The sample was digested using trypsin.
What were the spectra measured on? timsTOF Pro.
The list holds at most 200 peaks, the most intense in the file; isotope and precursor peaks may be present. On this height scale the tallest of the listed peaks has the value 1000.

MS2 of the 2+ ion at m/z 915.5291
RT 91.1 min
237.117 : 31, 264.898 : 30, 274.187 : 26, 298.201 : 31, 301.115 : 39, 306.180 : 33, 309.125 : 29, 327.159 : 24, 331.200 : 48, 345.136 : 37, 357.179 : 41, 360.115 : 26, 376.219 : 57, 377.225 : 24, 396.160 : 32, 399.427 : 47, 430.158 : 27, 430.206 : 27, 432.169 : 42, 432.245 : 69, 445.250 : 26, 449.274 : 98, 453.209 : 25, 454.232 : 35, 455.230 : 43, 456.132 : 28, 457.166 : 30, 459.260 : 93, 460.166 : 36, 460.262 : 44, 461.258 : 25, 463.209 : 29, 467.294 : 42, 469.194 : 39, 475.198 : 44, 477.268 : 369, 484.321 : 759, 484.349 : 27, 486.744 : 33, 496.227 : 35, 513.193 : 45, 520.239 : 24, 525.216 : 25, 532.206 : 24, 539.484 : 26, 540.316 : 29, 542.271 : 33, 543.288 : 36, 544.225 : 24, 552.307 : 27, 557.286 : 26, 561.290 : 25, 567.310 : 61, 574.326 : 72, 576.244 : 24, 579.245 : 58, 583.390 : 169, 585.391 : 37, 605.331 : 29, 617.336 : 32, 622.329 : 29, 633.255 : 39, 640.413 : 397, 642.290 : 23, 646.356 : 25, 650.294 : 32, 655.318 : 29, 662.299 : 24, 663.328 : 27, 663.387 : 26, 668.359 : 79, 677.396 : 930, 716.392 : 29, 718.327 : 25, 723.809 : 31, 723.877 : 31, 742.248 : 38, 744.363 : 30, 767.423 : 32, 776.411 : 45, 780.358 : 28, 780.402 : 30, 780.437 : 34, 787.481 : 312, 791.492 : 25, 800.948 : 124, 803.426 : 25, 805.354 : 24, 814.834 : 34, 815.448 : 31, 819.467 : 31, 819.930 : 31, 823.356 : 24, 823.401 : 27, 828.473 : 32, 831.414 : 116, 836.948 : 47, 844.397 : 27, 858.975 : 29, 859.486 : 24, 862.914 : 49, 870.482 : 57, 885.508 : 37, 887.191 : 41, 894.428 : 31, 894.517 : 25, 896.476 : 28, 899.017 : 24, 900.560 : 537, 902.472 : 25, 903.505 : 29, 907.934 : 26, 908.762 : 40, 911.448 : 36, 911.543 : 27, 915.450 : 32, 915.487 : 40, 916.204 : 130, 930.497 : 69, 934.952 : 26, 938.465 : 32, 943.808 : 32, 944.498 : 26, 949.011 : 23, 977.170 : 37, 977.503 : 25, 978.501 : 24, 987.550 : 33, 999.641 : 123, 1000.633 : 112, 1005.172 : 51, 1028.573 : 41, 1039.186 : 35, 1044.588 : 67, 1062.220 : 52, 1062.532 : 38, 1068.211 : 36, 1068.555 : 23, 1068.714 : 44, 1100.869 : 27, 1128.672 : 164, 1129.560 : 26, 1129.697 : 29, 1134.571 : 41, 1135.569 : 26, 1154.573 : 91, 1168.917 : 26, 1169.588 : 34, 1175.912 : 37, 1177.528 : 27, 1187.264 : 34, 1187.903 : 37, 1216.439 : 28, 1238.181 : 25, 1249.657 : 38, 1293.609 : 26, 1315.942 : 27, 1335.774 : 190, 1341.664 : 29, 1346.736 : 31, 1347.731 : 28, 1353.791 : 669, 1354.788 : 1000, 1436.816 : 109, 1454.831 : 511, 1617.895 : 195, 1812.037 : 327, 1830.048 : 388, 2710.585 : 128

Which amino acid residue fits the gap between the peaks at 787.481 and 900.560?
The gap equals 113.079 and corresponds to leucine or isoleucine (L/I), which has a residue mass of 113.084.

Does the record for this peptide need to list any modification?
Negative.

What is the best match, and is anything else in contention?
LVYTPQEVLFGVPIVR (confidence 0.99)

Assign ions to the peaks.
1354.788 y12 iso1, 677.396 y12++, 484.321 y4, 1353.791 y12, 900.560 y8, 1454.831 y13, 640.413 y6, 1830.048 precursor, 477.268 b4, 787.481 y7, 1617.895 y14, 1335.774 y12-H2O, 583.390 y5, 1128.672 y10, 800.948 y14-NH3++, 999.641 y9, 831.414 b7, 1436.816 y13-H2O, 449.274 a4, 459.260 b4-H2O, 574.326 b5, 930.497 b8, 567.310 internal PQEVL, 376.219 b3, 460.262 b4-H2O iso1, 467.294 y4-NH3, 1346.736 b12, 858.975 y15++, 1347.731 b12 iso1, 274.187 y2, 803.426 a7, 377.225 b3 iso1

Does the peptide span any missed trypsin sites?
Missed cleavages: none.

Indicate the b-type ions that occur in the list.
b3, b4, b5, b7, b8 and b12.

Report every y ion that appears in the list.
y2, y4, y5, y6, y7, y8, y9, y10, y12, y13, y14 and y15.